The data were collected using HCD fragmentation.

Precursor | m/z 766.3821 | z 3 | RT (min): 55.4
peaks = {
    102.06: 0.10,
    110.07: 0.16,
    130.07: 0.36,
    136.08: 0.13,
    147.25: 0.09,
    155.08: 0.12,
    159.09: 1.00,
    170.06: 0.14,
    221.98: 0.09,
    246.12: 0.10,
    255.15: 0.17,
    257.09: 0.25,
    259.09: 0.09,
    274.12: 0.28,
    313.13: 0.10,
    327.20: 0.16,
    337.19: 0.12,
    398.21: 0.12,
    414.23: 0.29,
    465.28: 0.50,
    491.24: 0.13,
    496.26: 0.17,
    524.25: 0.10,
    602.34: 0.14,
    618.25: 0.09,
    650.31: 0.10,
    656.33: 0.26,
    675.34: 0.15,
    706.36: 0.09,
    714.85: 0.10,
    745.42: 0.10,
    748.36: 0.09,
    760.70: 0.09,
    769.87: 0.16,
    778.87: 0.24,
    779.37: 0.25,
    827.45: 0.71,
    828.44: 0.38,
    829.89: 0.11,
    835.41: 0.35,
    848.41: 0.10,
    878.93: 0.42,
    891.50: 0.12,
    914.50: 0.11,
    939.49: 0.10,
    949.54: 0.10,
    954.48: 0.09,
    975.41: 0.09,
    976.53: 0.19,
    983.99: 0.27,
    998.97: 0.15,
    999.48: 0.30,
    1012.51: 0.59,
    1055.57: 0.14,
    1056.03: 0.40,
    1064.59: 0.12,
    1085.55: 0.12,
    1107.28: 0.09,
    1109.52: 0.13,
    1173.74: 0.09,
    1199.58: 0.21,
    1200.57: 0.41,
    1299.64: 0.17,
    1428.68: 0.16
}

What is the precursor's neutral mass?
Evaluating 3 × (m/z − 1.00728) gives 2296.124 Da.

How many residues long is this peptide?
Residues: 20.

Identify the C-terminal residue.
Valine, V.

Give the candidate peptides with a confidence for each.
WSGPLSLQEVDEQ[+0.9840]PQHPLHV (probable)

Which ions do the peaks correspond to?
102.06 -> imm E, 110.07 -> imm H, 155.08 -> int GP, 159.09 -> imm W, 246.12 -> a2, 255.15 -> y2, 274.12 -> b2, 313.13 -> b3-18, 414.23 -> y7^2, 465.28 -> y4, 602.34 -> y5, 656.33 -> y17^3, 675.34 -> y18^3, 714.85 -> y12^2, 760.70 -> prec-17^3, 769.87 -> y13-18^2, 778.87 -> y13^2, 779.37 -> y13^2+i, 827.45 -> y7, 835.41 -> y14^2, 878.93 -> y15^2, 983.99 -> y17^2, 1012.51 -> y18^2, 1056.03 -> y19^2, 1085.55 -> y9, 1200.57 -> y10, 1299.64 -> y11, 1428.68 -> y12